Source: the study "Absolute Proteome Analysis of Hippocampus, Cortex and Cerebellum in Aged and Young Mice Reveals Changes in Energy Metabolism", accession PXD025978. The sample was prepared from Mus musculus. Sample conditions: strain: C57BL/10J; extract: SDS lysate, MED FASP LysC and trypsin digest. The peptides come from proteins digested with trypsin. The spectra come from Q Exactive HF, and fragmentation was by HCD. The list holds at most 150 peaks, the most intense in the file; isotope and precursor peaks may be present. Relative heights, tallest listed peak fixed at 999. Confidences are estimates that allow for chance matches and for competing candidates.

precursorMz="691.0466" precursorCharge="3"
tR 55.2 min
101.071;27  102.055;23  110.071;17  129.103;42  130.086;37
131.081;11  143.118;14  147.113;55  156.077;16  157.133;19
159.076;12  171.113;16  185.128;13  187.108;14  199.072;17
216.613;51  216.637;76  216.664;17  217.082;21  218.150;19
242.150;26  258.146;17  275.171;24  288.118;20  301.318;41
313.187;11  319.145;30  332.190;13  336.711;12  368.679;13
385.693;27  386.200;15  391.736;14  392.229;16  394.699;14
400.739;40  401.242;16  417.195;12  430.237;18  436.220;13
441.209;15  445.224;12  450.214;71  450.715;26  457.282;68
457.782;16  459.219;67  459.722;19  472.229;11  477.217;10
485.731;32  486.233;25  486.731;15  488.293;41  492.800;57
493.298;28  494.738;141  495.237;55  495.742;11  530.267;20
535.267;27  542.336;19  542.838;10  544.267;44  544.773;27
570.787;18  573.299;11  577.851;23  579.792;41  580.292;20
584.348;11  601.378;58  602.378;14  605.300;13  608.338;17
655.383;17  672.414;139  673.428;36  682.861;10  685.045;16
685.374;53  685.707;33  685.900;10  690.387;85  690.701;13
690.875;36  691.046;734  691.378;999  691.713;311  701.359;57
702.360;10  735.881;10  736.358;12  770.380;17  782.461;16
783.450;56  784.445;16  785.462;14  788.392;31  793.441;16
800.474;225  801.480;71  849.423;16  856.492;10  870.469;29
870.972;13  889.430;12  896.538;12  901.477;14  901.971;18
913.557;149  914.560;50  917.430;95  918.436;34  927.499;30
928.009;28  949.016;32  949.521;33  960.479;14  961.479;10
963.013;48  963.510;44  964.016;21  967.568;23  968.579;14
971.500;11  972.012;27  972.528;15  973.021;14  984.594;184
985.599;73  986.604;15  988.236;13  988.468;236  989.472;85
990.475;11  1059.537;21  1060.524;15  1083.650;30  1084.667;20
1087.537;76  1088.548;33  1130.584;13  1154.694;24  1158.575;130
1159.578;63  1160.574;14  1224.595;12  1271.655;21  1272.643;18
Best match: LRTDSQSEAVAIQAIRNAK [almost certain]
Mods: none | Elemental formula: C86H151N29O30 | Cleavages seen: 16 of 18 | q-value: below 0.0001
Interpreted peaks: [(147.113, "y1"), (218.150, "y2"), (332.190, "y3"), (488.293, "y4"), (601.378, "y5"), (672.414, "y6"), (336.711, "y6^2+"), (800.474, "y7"), (400.739, "y7^2+"), (913.557, "y8"), (457.282, "y8^2+"), (984.594, "y9"), (492.800, "y9^2+"), (542.336, "y10^2+"), (1154.694, "y11"), (577.851, "y11^2+"), (793.441, "y15^2+"), (901.477, "y17^2+"), (573.299, "b5"), (701.359, "b6"), (788.392, "b7"), (394.699, "b7^2+"), (917.430, "b8"), (459.219, "b8^2+"), (988.468, "b9"), (494.738, "b9^2+"), (1087.537, "b10"), (544.267, "b10^2+"), (1158.575, "b11"), (579.792, "b11^2+"), (1271.655, "b12"), (735.881, "b14^2+"), (870.469, "b16^2+"), (927.499, "b17^2+"), (963.013, "b18^2+"), (129.103, "y1-18"), (130.086, "y1-17"), (584.348, "y5-17"), (655.383, "y6-17"), (783.450, "y7-17"), (392.229, "y7-17^2+"), (896.538, "y8-17"), (967.568, "y9-17"), (770.380, "b7-18"), (385.693, "b7-18^2+"), (450.214, "b8-18^2+"), (485.731, "b9-18^2+"), (535.267, "b10-18^2+"), (570.787, "b11-18^2+"), (889.430, "a8"), (960.479, "a9"), (1059.537, "a10"), (1130.584, "a11"), (685.045, "prec-18^3+"), (685.374, "prec-17^3+"), (691.046, "prec^3+"), (143.118, "int(AV-28)"), (157.133, "int(AI-28)"), (171.113, "int(AV)"), (185.128, "int(AI)"), (199.072, "int(TD-18)"), (217.082, "int(TD)"), (242.150, "int(IQ)"), (288.118, "int(SEA)"), (313.187, "int(AIQ)"), (101.071, "immonium Q"), (102.055, "immonium E"), (401.242, "y7^2+ M+1"), (450.715, "b8-18^2+ M+1"), (457.782, "y8^2+ M+1"), (459.722, "b8^2+ M+1"), (486.233, "b9-18^2+ M+1"), (486.731, "b9-18^2+ M+2"), (493.298, "y9^2+ M+1"), (495.237, "b9^2+ M+1"), (495.742, "b9^2+ M+2"), (542.838, "y10^2+ M+1"), (544.773, "b10^2+ M+1"), (580.292, "b11^2+ M+1"), (602.378, "y5 M+1"), (685.707, "prec-17^3+ M+1"), (691.378, "prec^3+ M+1"), (691.713, "prec^3+ M+2"), (702.360, "b6 M+1"), (801.480, "y7 M+1"), (870.972, "b16^2+ M+1"), (901.971, "y17^2+ M+1"), (914.560, "y8 M+1"), (918.436, "b8 M+1"), (928.009, "b17^2+ M+1"), (961.479, "a9 M+1"), (963.510, "b18^2+ M+1"), (964.016, "b18^2+ M+2"), (968.579, "y9-17 M+1"), (985.599, "y9 M+1"), (986.604, "y9 M+2"), (989.472, "b9 M+1"), (990.475, "b9 M+2"), (1088.548, "b10 M+1"), (1159.578, "b11 M+1"), (1160.574, "b11 M+2")]